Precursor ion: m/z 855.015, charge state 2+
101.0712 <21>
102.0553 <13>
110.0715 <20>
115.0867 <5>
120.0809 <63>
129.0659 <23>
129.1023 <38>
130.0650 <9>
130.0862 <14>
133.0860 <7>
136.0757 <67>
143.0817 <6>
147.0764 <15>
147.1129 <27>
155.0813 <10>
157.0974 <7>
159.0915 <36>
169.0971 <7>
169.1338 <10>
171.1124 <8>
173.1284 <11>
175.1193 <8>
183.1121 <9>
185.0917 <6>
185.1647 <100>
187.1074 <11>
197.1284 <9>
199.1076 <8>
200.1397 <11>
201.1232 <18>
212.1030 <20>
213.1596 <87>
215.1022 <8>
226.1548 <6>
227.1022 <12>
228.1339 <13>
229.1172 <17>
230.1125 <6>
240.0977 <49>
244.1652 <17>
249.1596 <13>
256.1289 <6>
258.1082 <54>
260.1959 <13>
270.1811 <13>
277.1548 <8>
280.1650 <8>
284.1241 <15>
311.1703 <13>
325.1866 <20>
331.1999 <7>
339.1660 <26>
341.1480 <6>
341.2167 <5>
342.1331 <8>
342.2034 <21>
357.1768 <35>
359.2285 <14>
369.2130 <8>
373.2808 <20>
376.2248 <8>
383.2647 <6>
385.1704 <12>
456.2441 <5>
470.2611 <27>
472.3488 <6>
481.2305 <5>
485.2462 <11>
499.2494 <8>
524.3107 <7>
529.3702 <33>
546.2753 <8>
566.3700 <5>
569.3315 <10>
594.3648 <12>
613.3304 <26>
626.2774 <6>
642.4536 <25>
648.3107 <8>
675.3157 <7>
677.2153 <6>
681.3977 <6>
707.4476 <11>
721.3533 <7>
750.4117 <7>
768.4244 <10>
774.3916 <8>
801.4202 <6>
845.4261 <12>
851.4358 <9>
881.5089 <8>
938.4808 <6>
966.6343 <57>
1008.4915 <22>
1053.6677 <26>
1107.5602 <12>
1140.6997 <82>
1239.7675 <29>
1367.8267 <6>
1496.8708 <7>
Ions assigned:
- y1 +K, 147.1129
- y2 +L, 260.1959
- y3 +L, 373.2808
- y4 +V, 472.3488
- y5 +G, 529.3702
- y6 +L, 642.4536
- y9 +PNI, 966.6343
- y10 +S, 1053.6677
- y11 +S, 1140.6997
- y12 +V, 1239.7675
- y13 +Q, 1367.8267
- y14 +E, 1496.8708
- b2 +LV, 213.1596
- b3 +E, 342.2034
- b4 +Q, 470.2611
- b5 +V, 569.3315
- y1-H2O, 129.1023
- y1-NH3, 130.0862
- a2, 185.1647
- internal LGV, 270.1811
- internal PNI, 325.1866
- internal VEQ-H2O, 339.1660
- internal NIL, 341.2167
- internal VEQ, 357.1768
- internal ILGV, 383.2647
- internal VEQV, 456.2441
- internal PNILGV, 594.3648
- immonium Q, 101.0712
- immonium E, 102.0553
Rank 1: LVEQVSSPNILGVLLK
Assignment confidence: 99%
Calculated monoisotopic mass: 1708.0135 Da
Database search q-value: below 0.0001
Precursor neutral mass: 1708.015 Da
Order taken from the database: L1-V2, P8-I10

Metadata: Organism of origin: Drosophila melanogaster. The peptides come from proteins digested with trypsin. These are HCD spectra acquired on Q Exactive.